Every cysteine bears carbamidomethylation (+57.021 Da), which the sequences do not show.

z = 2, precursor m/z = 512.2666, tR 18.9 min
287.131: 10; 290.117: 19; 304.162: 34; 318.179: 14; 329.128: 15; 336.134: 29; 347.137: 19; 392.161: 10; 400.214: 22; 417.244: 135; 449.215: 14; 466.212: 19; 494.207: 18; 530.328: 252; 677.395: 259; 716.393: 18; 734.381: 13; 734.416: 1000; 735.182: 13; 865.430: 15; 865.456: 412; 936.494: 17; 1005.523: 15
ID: SAMGFLIER - 0.99
Mods: none
Formula: C45H74N12O13S
Mass error: -3.2 ppm
Intensity explained: 96%
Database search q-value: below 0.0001
Precursor neutral mass: 1022.519 Da
Peak identities:
* 304.162 = y2+
* 417.244 = y3+
* 530.328 = y4+
* 677.395 = y5+
* 734.416 = y6+
* 865.456 = y7+
* 936.494 = y8+
* 290.117 = b3+
* 347.137 = b4+
* 494.207 = b5+
* 287.131 = y2-NH3+
* 400.214 = y3-NH3+
* 329.128 = b4-H2O+
* 466.212 = a5+
* 318.179 = internal GFL
* 336.134 = internal MGF

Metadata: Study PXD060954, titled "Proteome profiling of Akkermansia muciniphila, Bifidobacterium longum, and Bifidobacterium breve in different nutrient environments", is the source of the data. Sample from Akkermansia muciniphila ATCC BAA-835. The sample: strain: ATCC BAA-835; treatment: monoculture; medium: BHI base medium; material: cell pellet; time: 24 h. Enzyme: trypsin. Measurements were performed with timsTOF Pro as the instrument.